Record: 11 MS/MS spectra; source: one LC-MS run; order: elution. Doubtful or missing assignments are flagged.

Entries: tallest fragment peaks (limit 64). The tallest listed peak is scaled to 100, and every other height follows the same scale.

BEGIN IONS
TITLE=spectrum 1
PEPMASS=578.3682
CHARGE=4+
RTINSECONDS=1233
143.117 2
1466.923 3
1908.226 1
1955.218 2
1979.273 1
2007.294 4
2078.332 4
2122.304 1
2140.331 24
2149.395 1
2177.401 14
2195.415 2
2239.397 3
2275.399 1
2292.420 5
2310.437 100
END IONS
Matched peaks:
1955.218 y18
2140.331 y20 +GK
2239.397 y21 +V
1466.923 b14
1979.273 b19
2078.332 b20 +V
2177.401 b21 +V
2122.304 y20-H2O
143.117 a2
2149.395 a21
2310.437 p
Proposed peptide: AVGKNKRLTKGGKKGAKKKVVD
How sure: probable

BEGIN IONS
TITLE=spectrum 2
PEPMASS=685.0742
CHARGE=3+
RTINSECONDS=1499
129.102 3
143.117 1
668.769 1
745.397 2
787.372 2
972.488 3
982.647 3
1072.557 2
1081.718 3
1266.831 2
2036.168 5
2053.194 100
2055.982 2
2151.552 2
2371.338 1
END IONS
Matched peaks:
787.372 y7
972.488 y9 +GK
982.647 b9
1081.718 b10 +V
1266.831 b12 +GK
2053.194 p
Proposed peptide: AKRTKKVGIVGKYGTRYGA
How sure: possible

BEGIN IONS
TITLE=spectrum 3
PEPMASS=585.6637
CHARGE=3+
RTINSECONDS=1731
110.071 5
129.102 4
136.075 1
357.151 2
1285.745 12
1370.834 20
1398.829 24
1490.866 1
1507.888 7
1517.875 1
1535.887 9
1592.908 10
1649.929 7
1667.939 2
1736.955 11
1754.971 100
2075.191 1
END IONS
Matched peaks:
357.151 y4
1285.745 b11
1398.829 b12 +L
1535.887 b13 +H
1592.908 b14 +G
1649.929 b15 +G
1517.875 b13-H2O
1370.834 a12
1507.888 a13
1754.971 p
110.071 immonium H
Proposed peptide: IRRNKFVLSGNLHGGS
How sure: probable

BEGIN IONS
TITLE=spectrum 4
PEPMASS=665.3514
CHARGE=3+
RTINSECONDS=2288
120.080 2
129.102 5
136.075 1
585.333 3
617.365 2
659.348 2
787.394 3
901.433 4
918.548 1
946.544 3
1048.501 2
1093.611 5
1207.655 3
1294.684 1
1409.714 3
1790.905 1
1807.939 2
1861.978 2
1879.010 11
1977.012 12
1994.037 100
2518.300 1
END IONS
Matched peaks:
585.333 y5
787.394 y7 +SD
901.433 y8 +N
1048.501 y9 +F
1879.010 y16
946.544 b8
1093.611 b9 +F
1207.655 b10 +N
1294.684 b11 +S
1409.714 b12 +D
1807.939 b15 +LRE
1861.978 y16-NH3
1790.905 b15-NH3
918.548 a8
659.348 p-H2O^3
1994.037 p
120.080 immonium F
Proposed peptide: DGTKRKFLFNSDLREPA
How sure: probable

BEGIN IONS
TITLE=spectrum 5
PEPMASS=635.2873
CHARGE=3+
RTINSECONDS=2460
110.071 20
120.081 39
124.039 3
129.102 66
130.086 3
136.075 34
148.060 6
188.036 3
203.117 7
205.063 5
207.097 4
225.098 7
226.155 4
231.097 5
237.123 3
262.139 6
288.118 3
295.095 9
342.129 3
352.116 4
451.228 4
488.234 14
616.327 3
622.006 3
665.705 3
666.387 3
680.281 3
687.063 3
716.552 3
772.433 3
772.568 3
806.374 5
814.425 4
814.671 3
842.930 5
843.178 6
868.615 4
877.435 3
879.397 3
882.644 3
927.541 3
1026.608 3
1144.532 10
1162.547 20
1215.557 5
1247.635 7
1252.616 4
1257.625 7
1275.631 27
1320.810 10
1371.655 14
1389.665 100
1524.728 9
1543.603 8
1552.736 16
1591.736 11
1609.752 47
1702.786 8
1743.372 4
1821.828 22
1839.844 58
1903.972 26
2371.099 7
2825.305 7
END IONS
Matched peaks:
148.060 y1 +E
295.095 y2 +M(ox)
352.116 y3 +G
225.098 b2 +HS
1162.547 b10
1275.631 b11 +L
1389.665 b12 +N
1552.736 b13 +Y
1609.752 b14 +G
231.097 y2-CH4SO
288.118 y3-CH4SO
1702.786 y15-CH4SO
1144.532 b10-H2O
1257.625 b11-H2O
1371.655 b12-H2O
1591.736 b14-H2O
1247.635 a11
205.063 internal-GM(ox)
110.071 immonium H
136.075 immonium Y
Proposed peptide: HSSTYRLESTLNYGM(ox)E
How sure: probable

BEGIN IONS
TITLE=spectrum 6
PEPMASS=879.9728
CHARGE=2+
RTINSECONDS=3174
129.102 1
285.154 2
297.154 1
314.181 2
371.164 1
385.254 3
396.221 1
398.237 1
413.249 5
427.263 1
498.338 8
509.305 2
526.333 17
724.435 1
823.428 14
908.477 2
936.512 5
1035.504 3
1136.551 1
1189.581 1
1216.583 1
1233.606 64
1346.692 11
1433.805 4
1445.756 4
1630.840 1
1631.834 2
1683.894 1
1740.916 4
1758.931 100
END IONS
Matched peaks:
823.428 y7
1035.504 y9 +PD
1136.551 y10 +T
1233.606 y11 +P
1346.692 y12 +I
1445.756 y13 +V
1630.840 y15 +GQ
314.181 b3 +KGQ
413.249 b4 +V
526.333 b5 +I
724.435 b7 +PT
936.512 b9 +PD
1433.805 b13
1683.894 b15 +SY
1216.583 y11-NH3
297.154 b3-NH3
396.221 b4-NH3
509.305 b5-NH3
385.254 a4
498.338 a5
1758.931 p
285.154 internal-GQV
398.237 internal-GQVI
1631.834 y15 13C
Proposed peptide: KGQVIPTPDIRIDSYG
How sure: confident

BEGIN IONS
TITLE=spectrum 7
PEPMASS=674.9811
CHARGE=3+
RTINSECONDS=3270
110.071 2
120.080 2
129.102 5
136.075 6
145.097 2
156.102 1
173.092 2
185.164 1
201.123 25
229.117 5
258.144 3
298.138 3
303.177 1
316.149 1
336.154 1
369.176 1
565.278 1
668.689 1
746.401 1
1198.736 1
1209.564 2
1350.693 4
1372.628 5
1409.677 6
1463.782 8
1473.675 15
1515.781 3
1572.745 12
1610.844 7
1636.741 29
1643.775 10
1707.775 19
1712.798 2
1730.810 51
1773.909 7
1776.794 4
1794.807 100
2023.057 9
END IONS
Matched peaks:
303.177 y2 +QR
1209.564 y9
1372.628 y10 +Y
1473.675 y11 +T
1636.741 y12 +Y
1707.775 y13 +A
1794.807 y14 +S
229.117 b2 +DI
316.149 b3 +S
1409.677 y11-CH4SO
1572.745 y12-CH4SO
1643.775 y13-CH4SO
1730.810 y14-CH4SO
1776.794 y14-H2O
298.138 b3-H2O
369.176 b4-H2O
201.123 a2
336.154 internal-AYT
136.075 immonium Y
Proposed peptide: DISAYTYERTLM(ox)MEQR
How sure: possible
Alternative assignments: DISAYTYERTLMM(ox)EQR (possible)

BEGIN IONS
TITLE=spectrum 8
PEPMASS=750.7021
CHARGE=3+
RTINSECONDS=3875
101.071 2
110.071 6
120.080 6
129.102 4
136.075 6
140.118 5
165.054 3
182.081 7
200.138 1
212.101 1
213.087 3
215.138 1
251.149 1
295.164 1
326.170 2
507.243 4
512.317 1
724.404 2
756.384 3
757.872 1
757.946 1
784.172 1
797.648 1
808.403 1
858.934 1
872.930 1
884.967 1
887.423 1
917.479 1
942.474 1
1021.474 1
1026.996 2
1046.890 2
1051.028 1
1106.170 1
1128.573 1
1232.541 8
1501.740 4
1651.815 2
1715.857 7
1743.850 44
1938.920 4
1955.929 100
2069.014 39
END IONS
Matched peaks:
182.081 y1 +Y
295.164 y2 +L
507.243 y4 +PD
756.384 b6
887.423 b7 +M
1232.541 b10 +TED
1743.850 b14
1955.929 b16 +PD
2069.014 b17 +L
120.080 b2-NH3^2
1715.857 a14
213.087 internal-PD
326.170 internal-PDL
512.317 internal-IRLE
136.075 immonium Y
Proposed peptide: RVEELEMTEDIRLEPDLY
How sure: probable

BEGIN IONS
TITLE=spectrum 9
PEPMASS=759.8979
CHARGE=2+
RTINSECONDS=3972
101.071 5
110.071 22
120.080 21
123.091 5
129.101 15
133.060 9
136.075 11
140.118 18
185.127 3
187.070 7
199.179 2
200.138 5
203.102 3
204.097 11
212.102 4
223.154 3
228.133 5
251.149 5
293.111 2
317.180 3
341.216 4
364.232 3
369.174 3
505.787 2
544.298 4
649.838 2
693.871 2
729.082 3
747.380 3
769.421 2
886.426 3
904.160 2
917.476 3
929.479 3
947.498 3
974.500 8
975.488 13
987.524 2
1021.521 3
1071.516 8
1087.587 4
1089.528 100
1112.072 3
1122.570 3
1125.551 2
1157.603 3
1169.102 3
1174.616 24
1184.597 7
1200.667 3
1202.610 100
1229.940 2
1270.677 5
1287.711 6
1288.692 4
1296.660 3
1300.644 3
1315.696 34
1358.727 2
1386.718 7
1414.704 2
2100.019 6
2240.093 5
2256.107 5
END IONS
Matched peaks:
133.060 y1 +N
204.097 y2 +A
317.180 y3 +L
975.488 b9
1089.528 b10 +N
1202.610 b11 +L
1315.696 b12 +L
693.871 b13^2 +A
187.070 y2-NH3
1288.692 y12-H2O
1071.516 b10-H2O
1184.597 b11-H2O
649.838 b12-NH3^2
1174.616 a11
185.127 internal-LA
200.138 internal-IN-CO
228.133 internal-IN
341.216 internal-INL
120.080 immonium F
Proposed peptide: DPTSFRASINLLAN
How sure: probable

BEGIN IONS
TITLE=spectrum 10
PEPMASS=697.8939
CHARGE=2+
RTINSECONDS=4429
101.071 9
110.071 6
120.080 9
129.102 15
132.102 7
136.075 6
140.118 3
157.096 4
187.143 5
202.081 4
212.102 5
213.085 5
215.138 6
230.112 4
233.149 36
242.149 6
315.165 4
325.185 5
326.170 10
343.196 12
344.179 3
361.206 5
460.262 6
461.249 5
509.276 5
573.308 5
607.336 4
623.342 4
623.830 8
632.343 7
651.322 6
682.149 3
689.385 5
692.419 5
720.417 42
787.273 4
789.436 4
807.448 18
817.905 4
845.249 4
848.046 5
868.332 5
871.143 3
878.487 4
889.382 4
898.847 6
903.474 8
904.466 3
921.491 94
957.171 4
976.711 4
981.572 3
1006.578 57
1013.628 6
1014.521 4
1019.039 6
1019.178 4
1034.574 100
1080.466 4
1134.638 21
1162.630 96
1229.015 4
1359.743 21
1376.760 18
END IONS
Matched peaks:
132.102 y1 +L
233.149 y2 +T
361.206 y3 +Q
157.096 b2 +GV
460.262 b4 +FR
607.336 b5 +F
720.417 b6 +L
807.448 b7 +S
921.491 b8 +N
461.249 b8^2
1034.574 b9 +L
1162.630 b10 +Q
632.343 b11^2 +T
215.138 y2-H2O
343.196 y3-H2O
344.179 y3-NH3
789.436 b7-H2O
903.474 b8-H2O
904.466 b8-NH3
509.276 b9-NH3^2
573.308 b10-NH3^2
623.342 b11-H2O^2
623.830 b11-NH3^2
129.102 a2
692.419 a6
1006.578 a9
1134.638 a10
202.081 internal-SN
212.102 internal-QT-H2O
230.112 internal-QT
242.149 internal-LQ
315.165 internal-LSN
101.071 immonium Q
120.080 immonium F
Proposed peptide: GVFRFLSNLQTL
How sure: confident

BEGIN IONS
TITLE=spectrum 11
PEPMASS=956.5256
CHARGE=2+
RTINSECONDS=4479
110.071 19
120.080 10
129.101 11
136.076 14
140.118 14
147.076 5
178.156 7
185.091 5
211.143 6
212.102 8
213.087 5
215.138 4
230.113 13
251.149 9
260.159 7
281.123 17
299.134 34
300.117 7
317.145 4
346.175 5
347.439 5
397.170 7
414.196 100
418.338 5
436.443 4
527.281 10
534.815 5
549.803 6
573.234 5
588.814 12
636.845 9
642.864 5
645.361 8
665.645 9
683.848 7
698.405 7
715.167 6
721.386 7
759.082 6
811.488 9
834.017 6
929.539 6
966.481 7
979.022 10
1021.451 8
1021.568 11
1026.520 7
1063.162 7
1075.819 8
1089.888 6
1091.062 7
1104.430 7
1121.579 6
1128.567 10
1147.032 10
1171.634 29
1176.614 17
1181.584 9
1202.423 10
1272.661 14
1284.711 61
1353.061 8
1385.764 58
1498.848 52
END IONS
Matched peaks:
230.113 y2 +NP
317.145 y3 +S
414.196 y4 +P
527.281 y5 +L
215.138 b2 +IT
929.539 b8
636.845 b11^2 +DDL
1385.764 b12 +L
1498.848 b13 +L
212.102 y2-H2O
213.087 y2-NH3
299.134 y3-H2O
300.117 y3-NH3
397.170 y4-NH3
966.481 y9-NH3
185.091 internal-PS
211.143 internal-LP
346.175 internal-PTF
120.080 immonium F
Proposed peptide: ITPTFQKLDDLLLPSNP
How sure: probable

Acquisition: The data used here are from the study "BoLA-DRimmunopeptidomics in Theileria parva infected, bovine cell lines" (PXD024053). Organism(s): Bos taurus. No protease was added before measurement.